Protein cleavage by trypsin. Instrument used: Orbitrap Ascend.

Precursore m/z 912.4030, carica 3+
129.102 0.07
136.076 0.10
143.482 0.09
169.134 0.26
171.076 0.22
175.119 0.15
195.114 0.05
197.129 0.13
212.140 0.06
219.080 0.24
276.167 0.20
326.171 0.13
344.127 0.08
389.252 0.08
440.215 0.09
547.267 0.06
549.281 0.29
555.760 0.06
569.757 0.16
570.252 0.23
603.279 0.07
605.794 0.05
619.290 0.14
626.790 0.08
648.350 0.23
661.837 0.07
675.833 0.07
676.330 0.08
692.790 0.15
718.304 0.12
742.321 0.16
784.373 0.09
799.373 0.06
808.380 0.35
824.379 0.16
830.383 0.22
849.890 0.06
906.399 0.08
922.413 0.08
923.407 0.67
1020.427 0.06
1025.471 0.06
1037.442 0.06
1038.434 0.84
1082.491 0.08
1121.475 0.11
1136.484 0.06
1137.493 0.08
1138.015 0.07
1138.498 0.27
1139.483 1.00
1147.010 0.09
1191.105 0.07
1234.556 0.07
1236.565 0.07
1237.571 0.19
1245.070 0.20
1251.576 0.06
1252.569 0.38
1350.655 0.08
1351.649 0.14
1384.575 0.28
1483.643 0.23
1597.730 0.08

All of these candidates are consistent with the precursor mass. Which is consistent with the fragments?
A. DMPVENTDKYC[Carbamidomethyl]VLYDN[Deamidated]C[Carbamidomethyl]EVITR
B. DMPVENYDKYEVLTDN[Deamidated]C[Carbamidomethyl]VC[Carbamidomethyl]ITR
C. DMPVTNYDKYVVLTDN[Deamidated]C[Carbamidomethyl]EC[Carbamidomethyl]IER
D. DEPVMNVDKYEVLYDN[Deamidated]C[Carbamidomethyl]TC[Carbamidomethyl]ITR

B - DMPVENYDKYEVLTDN[Deamidated]C[Carbamidomethyl]VC[Carbamidomethyl]ITR. A count of matched b and y ions gives 9 for A, 20 for B, 4 for C and 6 for D.

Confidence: firm, 99%
Labelled peaks: y1 +R at 175.119, y2 +T at 276.167, y3 +I at 389.252, y4 +C[Carbamidomethyl] at 549.281, y5 +V at 648.350, y6 +C[Carbamidomethyl] at 808.380, y7 +N[Deamidated] at 923.407, y8 +D at 1038.434, y9 +T at 1139.483, y10 +L at 1252.569, y10^2+ at 626.790, y16^2+ at 1025.471, y17^2+ +N at 1082.491, y18^2+ +E at 1147.010, y20^2+ +PV at 1245.070, y20^3+ at 830.383, b3 +DMP at 344.127, b11 at 1384.575, b11^2+ at 692.790, b12 +V at 1483.643, b12^2+ at 742.321, y8-H2O at 1020.427, y9-H2O at 1121.475, y10-H2O at 1234.556, y18-H2O^2+ at 1138.015, y18-NH3^2+ at 1138.498, y20-NH3^2+ at 1236.565, a2 at 219.080, precursor-H2O^3+ at 906.399, PV-CO internal at 169.134, PV internal at 197.129, PVE internal at 326.171, PVEN internal at 440.215, PVENY internal at 603.279, PVENYD internal at 718.304, Y immonium at 136.076